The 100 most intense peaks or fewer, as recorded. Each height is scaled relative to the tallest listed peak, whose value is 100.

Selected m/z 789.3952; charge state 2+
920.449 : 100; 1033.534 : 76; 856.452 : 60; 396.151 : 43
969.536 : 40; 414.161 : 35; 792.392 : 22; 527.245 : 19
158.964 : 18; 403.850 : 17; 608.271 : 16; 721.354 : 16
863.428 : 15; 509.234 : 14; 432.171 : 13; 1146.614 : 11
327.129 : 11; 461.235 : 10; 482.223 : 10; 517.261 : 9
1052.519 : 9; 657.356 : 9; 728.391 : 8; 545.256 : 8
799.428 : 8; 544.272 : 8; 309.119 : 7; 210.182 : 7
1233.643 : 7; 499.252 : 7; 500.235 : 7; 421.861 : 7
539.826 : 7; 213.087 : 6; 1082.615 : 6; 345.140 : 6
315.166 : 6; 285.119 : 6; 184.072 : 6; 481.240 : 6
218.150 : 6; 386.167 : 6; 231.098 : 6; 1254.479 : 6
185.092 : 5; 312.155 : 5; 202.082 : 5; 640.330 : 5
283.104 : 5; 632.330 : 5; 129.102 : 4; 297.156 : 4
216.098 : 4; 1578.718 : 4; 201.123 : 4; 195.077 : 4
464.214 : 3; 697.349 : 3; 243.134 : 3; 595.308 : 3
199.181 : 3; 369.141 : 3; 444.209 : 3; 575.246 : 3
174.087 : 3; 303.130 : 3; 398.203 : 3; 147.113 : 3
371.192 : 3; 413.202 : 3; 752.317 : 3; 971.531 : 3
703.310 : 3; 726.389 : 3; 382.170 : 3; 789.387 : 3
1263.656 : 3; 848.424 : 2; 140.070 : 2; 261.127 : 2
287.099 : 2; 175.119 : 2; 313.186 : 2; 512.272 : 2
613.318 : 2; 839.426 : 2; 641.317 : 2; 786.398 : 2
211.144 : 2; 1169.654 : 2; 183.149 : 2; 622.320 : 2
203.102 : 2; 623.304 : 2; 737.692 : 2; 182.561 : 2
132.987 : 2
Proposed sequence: ETNSLLGAAIM(ox)NEAK
Certainty: 0.99
Other contenders: none close
Modified residues: oxidation on M11
Formula: C65H112N18O25S
Theoretical neutral mass: 1576.7767 Da
Intensity explained: 69%
Bond coverage: 12 of 14
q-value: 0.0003
Protein match: 30S ribosomal protein S3ae (rps3ae, A0A060HH27)
Observed mass: 1576.776 Da
Residues whose order the peaks leave open: E1-T2, N12-E13
Annotated peaks: y1 +K 147.113 | y2 +A 218.150 | y4 +NE 461.235 | y5 +M(ox) 608.271 | y6 +I 721.354 | y7 +A 792.392 | y8 +A 863.428 | y9 +G 920.449 | y10 +L 1033.534 | y11 +L 1146.614 | y12 +S 1233.643 | b2 +ET 231.098 | b3 +N 345.140 | b4 +S 432.171 | b5 +L 545.256 | b8 +LGA 786.398 | y1-H2O 129.102 | y2-NH3 201.123 | y4-NH3 444.209 | y5-CH4SO 544.272 | y6-CH4SO 657.356 | y7-CH4SO 728.391 | y8-CH4SO 799.428 | y9-CH4SO 856.452 | y10-CH4SO 969.536 | y11-CH4SO 1082.615 | y12-CH4SO 1169.654 | b2-H2O 213.087 | b3-H2O 327.129 | b4-H2O 414.161 | b5-H2O 527.245 | b6-H2O 640.330 | b6-NH3 641.317 | b7-H2O 697.349 | b9-H2O 839.426 | a2 203.102 | a5 517.261 | internal NS-CO 174.087 | internal NS-H2O 184.072 | internal NS 202.082 | internal TN 216.098 | internal IM(ox) 261.127 | internal TNS-H2O 285.119 | internal NSL-H2O 297.156 | internal TNS 303.130 | internal LGAA 313.186 | internal NSL 315.166

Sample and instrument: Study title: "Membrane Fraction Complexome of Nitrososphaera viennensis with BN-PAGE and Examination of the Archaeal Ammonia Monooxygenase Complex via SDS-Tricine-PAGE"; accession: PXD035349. The sample was taken from Nitrososphaera viennensis EN76. Digested with trypsin. Data were collected on Q Exactive HF. Charge deconvolution was applied to those fragments whose charge was readable.